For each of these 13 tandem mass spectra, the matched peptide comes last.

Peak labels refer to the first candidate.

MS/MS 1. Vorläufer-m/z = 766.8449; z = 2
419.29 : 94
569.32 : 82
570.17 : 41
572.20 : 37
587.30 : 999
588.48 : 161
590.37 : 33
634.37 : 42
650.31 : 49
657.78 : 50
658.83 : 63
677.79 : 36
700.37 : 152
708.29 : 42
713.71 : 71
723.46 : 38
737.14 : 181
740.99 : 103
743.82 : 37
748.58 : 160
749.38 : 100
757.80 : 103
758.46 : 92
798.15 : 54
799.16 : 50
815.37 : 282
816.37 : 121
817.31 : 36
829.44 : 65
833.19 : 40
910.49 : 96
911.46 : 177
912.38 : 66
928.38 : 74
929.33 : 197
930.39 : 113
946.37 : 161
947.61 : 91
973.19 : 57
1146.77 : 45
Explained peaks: {"419.29": "y4", "587.30": "y6 +PA", "700.37": "y7 +L", "829.44": "y8 +E", "658.83": "y13(2+)", "833.19": "b8", "946.37": "b9 +L", "569.32": "y6-H2O", "572.20": "b6-H2O", "815.37": "b8-H2O", "928.38": "b9-H2O", "929.33": "b9-NH3", "757.80": "precursor-H2O(2+)", "570.17": "y6-H2O+i", "588.48": "y6+i", "816.37": "b8-H2O+i", "930.39": "b9-NH3+i"}
Hits:
1. ESGNSDNELPAGTNK (prob. 0.90)
Elemental formula: C60H97N19O28

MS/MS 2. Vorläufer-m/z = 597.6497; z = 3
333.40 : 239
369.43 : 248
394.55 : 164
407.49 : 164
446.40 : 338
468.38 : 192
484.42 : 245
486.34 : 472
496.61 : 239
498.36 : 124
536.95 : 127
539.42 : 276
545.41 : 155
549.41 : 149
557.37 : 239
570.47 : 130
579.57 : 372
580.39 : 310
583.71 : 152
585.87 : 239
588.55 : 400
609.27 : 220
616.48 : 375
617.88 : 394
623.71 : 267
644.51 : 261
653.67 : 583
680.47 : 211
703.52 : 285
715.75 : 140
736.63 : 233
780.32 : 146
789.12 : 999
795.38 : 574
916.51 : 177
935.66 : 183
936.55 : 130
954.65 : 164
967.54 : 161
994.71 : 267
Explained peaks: {"333.40": "y2 +WK", "446.40": "y3 +I", "545.41": "y4 +V", "616.48": "y5 +A", "935.66": "y8 +DGF", "617.88": "y11(2+) +PDS", "653.67": "y12(2+) +A", "789.12": "y15(2+) +TAV", "557.37": "b6", "588.55": "b12(2+)", "644.51": "y12-H2O(2+)", "539.42": "b6-H2O", "579.57": "b12-H2O(2+)", "468.38": "y8(2+) or b5-H2O", "486.34": "b5 or b10(2+)", "936.55": "y8+i"}
Hits:
1. TITAVAPDSDGFAVIWK (prob. 0.99)
Elemental formula: C83H127N19O25

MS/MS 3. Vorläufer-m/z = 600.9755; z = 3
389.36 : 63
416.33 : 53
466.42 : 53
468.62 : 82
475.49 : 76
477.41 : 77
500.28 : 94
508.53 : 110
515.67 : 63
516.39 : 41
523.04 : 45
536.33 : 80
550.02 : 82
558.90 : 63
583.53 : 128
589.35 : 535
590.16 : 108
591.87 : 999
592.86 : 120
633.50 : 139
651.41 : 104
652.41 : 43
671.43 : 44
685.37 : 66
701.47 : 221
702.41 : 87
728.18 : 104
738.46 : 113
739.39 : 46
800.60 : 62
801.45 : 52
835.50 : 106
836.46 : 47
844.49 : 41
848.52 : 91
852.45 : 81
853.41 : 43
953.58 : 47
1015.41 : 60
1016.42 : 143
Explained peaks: {"389.36": "y3 +TIR", "536.33": "y4 +F", "651.41": "y5 +D", "738.46": "y6 +S", "852.45": "y7 +N", "953.58": "y8 +T", "477.41": "y8(2+)", "558.90": "y9(2+) +Y", "844.49": "y15(2+)", "685.37": "b7", "848.52": "b8 +Y", "475.49": "b9(2+) +T", "633.50": "b12(2+) +NSD", "550.02": "y9-H2O(2+)", "466.42": "b9-H2O(2+)", "835.50": "y7-NH3 or y15-H2O(2+)", "652.41": "y5+i", "739.39": "y6+i", "853.41": "y7+i"}
Hits:
1. ISKPSTAYTNSDFTIR (prob. 0.99)
Elemental formula: C79H125N21O27

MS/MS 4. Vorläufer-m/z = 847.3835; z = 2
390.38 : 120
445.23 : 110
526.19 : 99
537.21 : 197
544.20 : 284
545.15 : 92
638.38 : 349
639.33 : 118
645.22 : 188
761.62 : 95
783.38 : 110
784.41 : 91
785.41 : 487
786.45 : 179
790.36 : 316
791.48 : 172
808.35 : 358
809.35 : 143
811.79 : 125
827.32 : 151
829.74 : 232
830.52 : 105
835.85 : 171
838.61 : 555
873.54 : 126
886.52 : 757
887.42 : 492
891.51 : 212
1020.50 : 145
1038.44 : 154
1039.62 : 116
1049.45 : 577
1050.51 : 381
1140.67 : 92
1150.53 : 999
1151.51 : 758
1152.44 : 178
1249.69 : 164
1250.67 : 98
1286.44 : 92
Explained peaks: {"537.21": "y4", "638.38": "y5 +T", "785.41": "y6 +F", "886.52": "y7 +T", "1049.45": "y8 +Y", "1150.53": "y9 +T", "1249.69": "y10 +V", "811.79": "y13(2+) +DEE", "445.23": "b4", "544.20": "b5 +V", "645.22": "b6 +T", "808.35": "b7 +Y", "526.19": "b5-H2O", "790.36": "b7-H2O", "1038.44": "b9-H2O", "838.61": "precursor-H2O(2+)", "545.15": "b5+i", "639.33": "y5+i", "786.45": "y6+i", "791.48": "b7-H2O+i", "809.35": "b7+i", "887.42": "y7+i", "1039.62": "b9-H2O+i", "1050.51": "y8+i", "1151.51": "y9+i", "1250.67": "y10+i"}
Hits:
1. ADEEVTYTFTFNEK (prob. 0.99)
Elemental formula: C76H108N16O28

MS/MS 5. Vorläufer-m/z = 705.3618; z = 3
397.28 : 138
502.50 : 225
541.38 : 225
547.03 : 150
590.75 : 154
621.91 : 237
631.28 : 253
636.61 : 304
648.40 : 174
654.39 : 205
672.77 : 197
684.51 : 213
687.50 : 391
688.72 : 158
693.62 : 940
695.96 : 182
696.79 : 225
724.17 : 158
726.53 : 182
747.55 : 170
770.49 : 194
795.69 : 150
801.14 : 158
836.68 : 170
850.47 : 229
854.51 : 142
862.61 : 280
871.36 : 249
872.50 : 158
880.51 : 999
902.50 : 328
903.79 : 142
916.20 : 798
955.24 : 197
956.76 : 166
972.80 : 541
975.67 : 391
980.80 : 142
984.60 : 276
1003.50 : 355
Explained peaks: {"397.28": "y3 +SYK", "654.39": "y5 +EQ", "902.50": "y7 +TM(ox)", "1003.50": "y8 +T", "502.50": "y8(2+)", "631.28": "y11(2+) +GSL", "687.50": "y12(2+) +L", "880.51": "y16(2+)", "916.20": "y17(2+) +A", "972.80": "y18(2+) +L", "541.38": "b6", "854.51": "b9 +SLL", "795.69": "b16(2+)", "984.60": "b19(2+) +QSY", "975.67": "b19-H2O(2+)"}
Hits:
1. GLLAGESLLGSLTTM(ox)EQSYK (prob. 0.99)
Elemental formula: C91H152N22O33S

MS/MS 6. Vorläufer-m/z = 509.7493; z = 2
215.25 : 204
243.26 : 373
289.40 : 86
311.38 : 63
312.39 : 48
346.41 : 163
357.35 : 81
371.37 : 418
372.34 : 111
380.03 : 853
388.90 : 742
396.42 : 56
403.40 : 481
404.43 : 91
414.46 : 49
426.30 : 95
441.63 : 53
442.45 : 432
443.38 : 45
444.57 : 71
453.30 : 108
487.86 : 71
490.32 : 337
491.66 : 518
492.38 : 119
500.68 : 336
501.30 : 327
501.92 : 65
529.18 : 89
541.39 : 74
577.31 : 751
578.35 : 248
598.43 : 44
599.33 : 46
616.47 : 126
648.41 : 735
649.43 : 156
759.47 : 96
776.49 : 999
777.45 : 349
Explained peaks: {"346.41": "y4", "403.40": "y5 +G", "490.32": "y6 +S", "577.31": "y7 +S", "648.41": "y8 +A", "776.49": "y9 +Q", "388.90": "y9(2+)", "453.30": "y10(2+) +E", "243.26": "b2 +IE", "371.37": "b3 +Q", "442.45": "b4 +A", "616.47": "b6 +SS", "598.43": "b6-H2O", "599.33": "b6-NH3", "414.46": "a4", "215.25": "a2 or y2-NH3", "289.40": "y3 or y7(2+)", "759.47": "y9-NH3 or a9", "500.68": "precursor-H2O(2+)", "372.34": "b3+i", "404.43": "y5+i", "443.38": "b4+i", "578.35": "y7+i", "649.43": "y8+i", "777.45": "y9+i"}
Hits:
1. IEQASSGGGGR (prob. 0.99)
Elemental formula: C39H67N15O17

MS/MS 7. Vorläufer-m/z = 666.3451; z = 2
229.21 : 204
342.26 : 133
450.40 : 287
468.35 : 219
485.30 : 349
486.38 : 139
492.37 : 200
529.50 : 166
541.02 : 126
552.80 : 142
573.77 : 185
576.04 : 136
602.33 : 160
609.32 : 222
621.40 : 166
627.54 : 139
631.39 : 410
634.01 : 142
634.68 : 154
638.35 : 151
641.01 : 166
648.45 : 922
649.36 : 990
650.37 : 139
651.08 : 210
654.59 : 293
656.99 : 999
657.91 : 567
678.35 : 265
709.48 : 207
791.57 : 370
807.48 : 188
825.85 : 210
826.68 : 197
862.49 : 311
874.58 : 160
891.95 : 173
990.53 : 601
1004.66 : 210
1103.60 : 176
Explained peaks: {"492.37": "y4", "678.35": "y6 +SV", "791.57": "y7 +L", "862.49": "y8 +A", "990.53": "y9 +Q", "1103.60": "y10 +L", "609.32": "y11(2+) +N", "229.21": "b2 +NN", "342.26": "b3 +L", "654.59": "b6 +QAL", "656.99": "precursor-H2O(2+)"}
Hits:
1. NNLQALSVDTEK (prob. 0.99)
Elemental formula: C55H94N16O22

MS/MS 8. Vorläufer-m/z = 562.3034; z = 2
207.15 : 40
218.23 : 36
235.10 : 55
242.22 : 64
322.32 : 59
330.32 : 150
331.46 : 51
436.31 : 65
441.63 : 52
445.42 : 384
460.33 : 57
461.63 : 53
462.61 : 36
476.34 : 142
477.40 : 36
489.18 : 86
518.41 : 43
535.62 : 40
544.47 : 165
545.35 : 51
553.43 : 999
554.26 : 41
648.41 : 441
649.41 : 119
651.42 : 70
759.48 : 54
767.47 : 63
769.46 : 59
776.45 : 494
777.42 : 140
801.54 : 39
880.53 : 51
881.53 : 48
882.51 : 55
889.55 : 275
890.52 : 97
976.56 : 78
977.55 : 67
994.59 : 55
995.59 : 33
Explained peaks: {"218.23": "y2 +AK", "460.33": "y4 +EI", "648.41": "y6 +ST", "776.45": "y7 +Q", "889.55": "y8 +I", "445.42": "y8(2+)", "976.56": "y9 +S", "489.18": "y9(2+)", "235.10": "b2 +FS", "476.34": "b4 +IQ", "977.55": "b9", "544.47": "y5-NH3", "759.48": "y7-NH3", "330.32": "b3-H2O", "207.15": "a2", "553.43": "precursor-H2O(2+)", "477.40": "b4+i", "649.41": "y6+i", "777.42": "y7+i", "890.52": "y8+i"}
Hits:
1. FSIQSTEIAK (prob. 0.99)
Elemental formula: C50H82N12O17

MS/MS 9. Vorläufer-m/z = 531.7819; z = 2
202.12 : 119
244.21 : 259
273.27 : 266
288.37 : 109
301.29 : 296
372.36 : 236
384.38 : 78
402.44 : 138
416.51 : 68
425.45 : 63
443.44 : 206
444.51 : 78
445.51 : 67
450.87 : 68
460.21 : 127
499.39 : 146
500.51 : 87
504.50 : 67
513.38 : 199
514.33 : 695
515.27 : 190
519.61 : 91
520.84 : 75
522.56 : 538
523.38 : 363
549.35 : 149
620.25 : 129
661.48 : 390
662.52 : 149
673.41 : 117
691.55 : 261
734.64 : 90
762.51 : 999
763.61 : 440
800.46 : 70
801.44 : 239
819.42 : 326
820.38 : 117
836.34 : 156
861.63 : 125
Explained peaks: {"244.21": "y2 +PK", "372.36": "y3 +Q", "443.44": "y4 +A", "514.33": "y5 +A", "661.48": "y6 +F", "762.51": "y7 +T", "861.63": "y8 +V", "202.12": "b3 +SGG", "301.29": "b4 +V", "402.44": "b5 +T", "549.35": "b6 +F", "620.25": "b7 +A", "691.55": "b8 +A", "819.42": "b9 +Q", "425.45": "y4-H2O", "450.87": "y9-H2O(2+)", "384.38": "b5-H2O", "673.41": "b8-H2O", "801.44": "b9-H2O", "273.27": "a4", "522.56": "precursor-H2O(2+)", "444.51": "y4+i", "515.27": "y5+i", "662.52": "y6+i", "763.61": "y7+i", "820.38": "b9+i"}
Hits:
1. SGGVTFAAQPK (prob. 0.99)
Elemental formula: C47H75N13O15

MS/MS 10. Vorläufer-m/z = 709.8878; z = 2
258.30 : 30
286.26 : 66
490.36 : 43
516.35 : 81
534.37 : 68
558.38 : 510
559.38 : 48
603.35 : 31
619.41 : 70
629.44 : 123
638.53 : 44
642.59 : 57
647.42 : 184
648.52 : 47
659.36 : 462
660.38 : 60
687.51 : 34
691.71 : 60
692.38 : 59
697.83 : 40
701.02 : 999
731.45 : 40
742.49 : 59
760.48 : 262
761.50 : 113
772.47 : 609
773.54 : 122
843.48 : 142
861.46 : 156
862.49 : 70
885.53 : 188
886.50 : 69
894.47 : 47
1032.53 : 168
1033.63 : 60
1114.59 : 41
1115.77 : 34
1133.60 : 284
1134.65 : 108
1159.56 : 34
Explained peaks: {"558.38": "y5", "659.36": "y6 +T", "772.47": "y7 +I", "885.53": "y8 +I", "1032.53": "y9 +F", "1133.60": "y10 +T", "286.26": "b2 +VW", "534.37": "b4 +TF", "647.42": "b5 +I", "760.48": "b6 +I", "861.46": "b7 +T", "516.35": "b4-H2O", "629.44": "b5-H2O", "742.49": "b6-H2O", "843.48": "b7-H2O", "258.30": "a2", "619.41": "a5", "701.02": "precursor-H2O(2+)", "559.38": "y5+i", "648.52": "b5+i", "761.50": "b6+i", "773.54": "y7+i", "862.49": "b7+i", "886.50": "y8+i", "1033.63": "y9+i", "1134.65": "y10+i"}
Hits:
1. VWTFIITPEANK (prob. 0.99)
Elemental formula: C68H103N15O18

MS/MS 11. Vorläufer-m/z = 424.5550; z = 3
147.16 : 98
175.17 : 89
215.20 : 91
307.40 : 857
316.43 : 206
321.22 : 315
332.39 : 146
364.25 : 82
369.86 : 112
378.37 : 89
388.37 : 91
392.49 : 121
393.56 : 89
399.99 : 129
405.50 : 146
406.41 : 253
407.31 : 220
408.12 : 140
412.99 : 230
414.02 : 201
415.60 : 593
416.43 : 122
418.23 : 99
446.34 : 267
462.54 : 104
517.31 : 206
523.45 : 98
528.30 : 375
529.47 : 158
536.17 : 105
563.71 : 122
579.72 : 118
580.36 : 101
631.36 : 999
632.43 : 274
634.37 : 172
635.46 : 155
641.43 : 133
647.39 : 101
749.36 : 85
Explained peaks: {"147.16": "y1 +K", "332.39": "y3 +AN", "446.34": "y4 +N", "517.31": "y5 +A", "631.36": "y6 +N", "316.43": "y6(2+)", "528.30": "b4", "641.43": "b5 +I", "321.22": "b5(2+)", "378.37": "b6(2+) +N", "529.47": "b4+i", "632.43": "y6+i"}
Hits:
1. YHNLINANANK (prob. 0.99)
Elemental formula: C55H86N18O17

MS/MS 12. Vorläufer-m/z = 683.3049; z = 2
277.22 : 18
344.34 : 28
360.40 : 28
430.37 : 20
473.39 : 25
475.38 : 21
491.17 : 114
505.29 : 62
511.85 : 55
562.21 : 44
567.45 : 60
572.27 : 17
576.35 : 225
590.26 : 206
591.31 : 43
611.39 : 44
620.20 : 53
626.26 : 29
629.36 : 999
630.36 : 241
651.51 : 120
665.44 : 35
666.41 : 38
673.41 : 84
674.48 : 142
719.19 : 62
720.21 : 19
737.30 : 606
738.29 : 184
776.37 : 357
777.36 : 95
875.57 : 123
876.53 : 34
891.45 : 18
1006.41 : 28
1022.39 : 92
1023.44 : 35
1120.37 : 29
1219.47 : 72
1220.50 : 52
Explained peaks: {"360.40": "y3 +NVK", "475.38": "y4 +D", "629.36": "y6 +PG", "776.37": "y7 +M(ox)", "875.57": "y8 +V", "1022.39": "y9 +M(ox)", "511.85": "y9(2+)", "576.35": "y10(2+) +E", "344.34": "b3 +DVE", "491.17": "b4 +M(ox)", "590.26": "b5 +V", "737.30": "b6 +M(ox)", "891.45": "b8 +PG", "1006.41": "b9 +D", "1120.37": "b10 +N", "1219.47": "b11 +V", "611.39": "y6-H2O", "567.45": "y10-H2O(2+)", "572.27": "b5-H2O", "719.19": "b6-H2O", "562.21": "a5", "674.48": "precursor-H2O(2+)", "591.31": "b5+i", "630.36": "y6+i", "720.21": "b6-H2O+i", "738.29": "b6+i", "777.36": "y7+i", "876.53": "y8+i", "1023.44": "y9+i", "1220.50": "b11+i"}
Hits:
1. DVEM(ox)VM(ox)PGDNVK (prob. 0.99)
Elemental formula: C55H92N14O22S2

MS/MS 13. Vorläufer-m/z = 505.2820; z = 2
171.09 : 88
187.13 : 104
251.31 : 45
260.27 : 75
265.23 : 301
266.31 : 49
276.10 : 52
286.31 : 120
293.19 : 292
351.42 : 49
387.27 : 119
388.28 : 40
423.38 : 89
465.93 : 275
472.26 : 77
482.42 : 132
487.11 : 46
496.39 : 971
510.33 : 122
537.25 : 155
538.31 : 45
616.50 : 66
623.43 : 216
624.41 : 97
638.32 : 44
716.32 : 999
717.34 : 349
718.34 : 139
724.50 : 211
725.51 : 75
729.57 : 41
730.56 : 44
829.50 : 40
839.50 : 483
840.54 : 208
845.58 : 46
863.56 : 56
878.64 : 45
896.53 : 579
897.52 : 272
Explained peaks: {"260.27": "y2 +LK", "423.38": "y3 +Y", "510.33": "y4 +S", "623.43": "y5 +I", "724.50": "y6 +T", "839.50": "y7 +D", "896.53": "y8 +G", "171.09": "b2 +IG", "286.31": "b3 +D", "387.27": "b4 +T", "863.56": "b8", "878.64": "y8-H2O", "482.42": "b5-H2O", "845.58": "b8-H2O", "472.26": "a5", "496.39": "precursor-H2O(2+)", "388.28": "b4+i", "624.41": "y5+i", "725.51": "y6+i", "840.54": "y7+i", "897.52": "y8+i"}
Hits:
1. IGDTISYLK (prob. 0.99)
Elemental formula: C46H76N10O15

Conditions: The study covers Bathymodiolus thermophilus and Bathymodiolus azoricus. Sample details: material: gill tissue. The digesting enzyme was trypsin. Fragments were measured at unit resolution, so match them within 0.5 m/z.